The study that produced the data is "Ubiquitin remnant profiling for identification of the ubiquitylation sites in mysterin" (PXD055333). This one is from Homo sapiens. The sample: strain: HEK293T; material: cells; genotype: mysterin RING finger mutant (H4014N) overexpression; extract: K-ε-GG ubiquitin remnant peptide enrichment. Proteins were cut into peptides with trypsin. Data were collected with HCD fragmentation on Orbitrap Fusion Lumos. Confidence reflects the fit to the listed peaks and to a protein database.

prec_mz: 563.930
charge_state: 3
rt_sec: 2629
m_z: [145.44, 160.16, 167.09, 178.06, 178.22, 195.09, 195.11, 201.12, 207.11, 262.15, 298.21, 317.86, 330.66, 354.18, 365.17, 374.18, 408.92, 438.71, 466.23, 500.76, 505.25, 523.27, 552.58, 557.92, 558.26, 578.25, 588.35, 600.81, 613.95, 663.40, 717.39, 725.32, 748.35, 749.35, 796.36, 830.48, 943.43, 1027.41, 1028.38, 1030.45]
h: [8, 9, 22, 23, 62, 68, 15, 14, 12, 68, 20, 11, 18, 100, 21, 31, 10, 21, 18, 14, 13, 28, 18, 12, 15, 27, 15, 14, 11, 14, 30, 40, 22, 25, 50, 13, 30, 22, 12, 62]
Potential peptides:
1) GHSAAVHSFAFSNDSR (99%)
Modified residues: none; Chemical formula: C72H104N24O24; Intensity explained: 53%; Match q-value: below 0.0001; From protein: Transducin beta-like protein 2 (TBL2, Q9Y4P3); Residues: 277-292; Order not shown by the fragments: G1-H2, S3-V6, S12-D14, S15-R16
Fragment matches: y2+ at 262.15; y5+ at 578.25; y6+ at 725.32; y7+ at 796.36; y8+ at 943.43; y9+ at 1030.45; y14++ at 748.35; b2+ at 195.09; b6+ at 523.27; b7++ at 330.66; b8++ at 374.18; b6-H2O+ at 505.25; b8-H2O++ at 365.17; b9-H2O++ at 438.71; a2+ at 167.09; precursor-H2O+++ at 557.92; precursor-NH3+++ at 558.26